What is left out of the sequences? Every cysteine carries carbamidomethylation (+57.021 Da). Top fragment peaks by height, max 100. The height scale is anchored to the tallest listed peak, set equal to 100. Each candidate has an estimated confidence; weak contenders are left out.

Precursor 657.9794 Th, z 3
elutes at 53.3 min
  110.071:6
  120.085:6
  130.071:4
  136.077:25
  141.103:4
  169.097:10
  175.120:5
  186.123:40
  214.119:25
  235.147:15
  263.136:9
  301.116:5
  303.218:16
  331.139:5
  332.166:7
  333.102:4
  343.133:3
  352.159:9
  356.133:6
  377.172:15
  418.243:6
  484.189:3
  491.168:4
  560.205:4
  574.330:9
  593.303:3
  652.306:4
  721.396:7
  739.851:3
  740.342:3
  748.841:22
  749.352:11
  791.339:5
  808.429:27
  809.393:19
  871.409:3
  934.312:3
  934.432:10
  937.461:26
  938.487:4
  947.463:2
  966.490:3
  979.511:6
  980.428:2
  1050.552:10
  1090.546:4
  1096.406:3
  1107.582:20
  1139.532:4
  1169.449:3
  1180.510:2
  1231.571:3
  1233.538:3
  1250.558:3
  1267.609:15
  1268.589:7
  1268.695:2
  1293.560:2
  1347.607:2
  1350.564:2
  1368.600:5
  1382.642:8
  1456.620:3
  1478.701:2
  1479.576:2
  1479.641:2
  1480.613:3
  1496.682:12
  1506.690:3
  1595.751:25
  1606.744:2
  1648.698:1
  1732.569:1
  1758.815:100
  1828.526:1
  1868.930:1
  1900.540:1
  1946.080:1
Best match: NVYVNDCGLESFGVDRK, 99%
Mass error: +0.4 ppm | Explained intensity: 62% | Bonds covered: 13 of 16 | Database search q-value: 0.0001 | Stretches of unproven order: N1-V2, G13-V14, R16-K17
Labelled peaks: 136.077 = Y immonium | 186.123 = a2+ | 214.119 = b2+ | 303.218 = y2+ | 418.243 = y3+ | 574.330 = y5+ | 652.306 = p-NH3+++ | 721.396 = y6+ | 739.851 = y13-H2O++ | 740.342 = y13-NH3++ | 748.841 = y13++ | 808.429 = y7+ | 871.409 = y15-NH3++ | 937.461 = y8+ | 1050.552 = y9+ | 1090.546 = y10-NH3+ | 1107.582 = y10+ | 1233.538 = b11-H2O+ | 1267.609 = y11+ | 1382.642 = y12+ | 1479.641 = y13-NH3+ | 1496.682 = y13+ | 1595.751 = y14+ | 1758.815 = y15+

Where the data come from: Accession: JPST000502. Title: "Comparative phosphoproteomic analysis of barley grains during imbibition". Sample details: organism: Hordeum vulgare; strain: Golden Promise; material: embryo; extract: phosphopeptide enrichment (HAMMOC, titania). Proteins were proteolysed with trypsin. For these measurements the instrument was TripleTOF 5600.